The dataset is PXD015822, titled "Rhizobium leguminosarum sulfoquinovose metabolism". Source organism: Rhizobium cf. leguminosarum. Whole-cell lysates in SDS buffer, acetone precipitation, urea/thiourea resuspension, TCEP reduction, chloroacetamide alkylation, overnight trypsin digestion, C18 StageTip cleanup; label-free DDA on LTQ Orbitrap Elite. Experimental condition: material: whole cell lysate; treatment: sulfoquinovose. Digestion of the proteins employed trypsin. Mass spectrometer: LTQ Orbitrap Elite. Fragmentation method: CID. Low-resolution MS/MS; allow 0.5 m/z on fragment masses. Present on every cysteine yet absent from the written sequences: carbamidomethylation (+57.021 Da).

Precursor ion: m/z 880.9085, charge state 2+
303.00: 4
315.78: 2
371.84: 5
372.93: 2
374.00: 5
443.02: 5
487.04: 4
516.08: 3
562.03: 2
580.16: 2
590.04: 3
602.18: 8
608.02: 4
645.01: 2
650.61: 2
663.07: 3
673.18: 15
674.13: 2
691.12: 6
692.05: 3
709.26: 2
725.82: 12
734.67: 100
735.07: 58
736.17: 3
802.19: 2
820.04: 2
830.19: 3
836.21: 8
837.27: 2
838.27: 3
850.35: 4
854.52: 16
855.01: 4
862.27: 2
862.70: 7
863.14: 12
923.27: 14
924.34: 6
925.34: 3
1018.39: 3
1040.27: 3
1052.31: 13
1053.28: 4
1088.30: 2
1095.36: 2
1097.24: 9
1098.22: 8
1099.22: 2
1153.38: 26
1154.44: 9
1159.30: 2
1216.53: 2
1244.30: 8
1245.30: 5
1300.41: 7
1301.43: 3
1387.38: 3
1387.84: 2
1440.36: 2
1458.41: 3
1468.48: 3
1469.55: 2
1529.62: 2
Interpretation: EYPAFTESYADLAAGR
ID confidence: 0.99
Other possibilities: none in contention
PTMs: none | Theoretical neutral mass: 1759.8053 Da | Precursor mass error: -1.6 ppm | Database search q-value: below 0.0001 | Observed mass: 1759.802 Da
Fragment annotation: 303.00: y_3, 371.84: b_3-H2O, 374.00: y_4, 443.02: b_4-H2O, 487.04: y_5, 590.04: b_5-H2O, 602.18: y_6, 608.02: b_5, 673.18: y_7, 674.13: y_7 iso1, 691.12: b_6-H2O, 692.05: b_6-H2O iso1, 725.82: y_14-H2O++, 734.67: y_14++, 836.21: y_8, 837.27: y_8 iso1, 838.27: b_7, 923.27: y_9, 924.34: y_9 iso1, 1052.31: y_10, 1053.28: y_10 iso1, 1088.30: b_9, 1153.38: y_11, 1154.44: y_11 iso1, 1159.30: b_10, 1300.41: y_12, 1301.43: y_12 iso1, 1387.38: b_12, 1458.41: b_13, 1468.48: y_14, 1469.55: y_14 iso1, 1529.62: b_14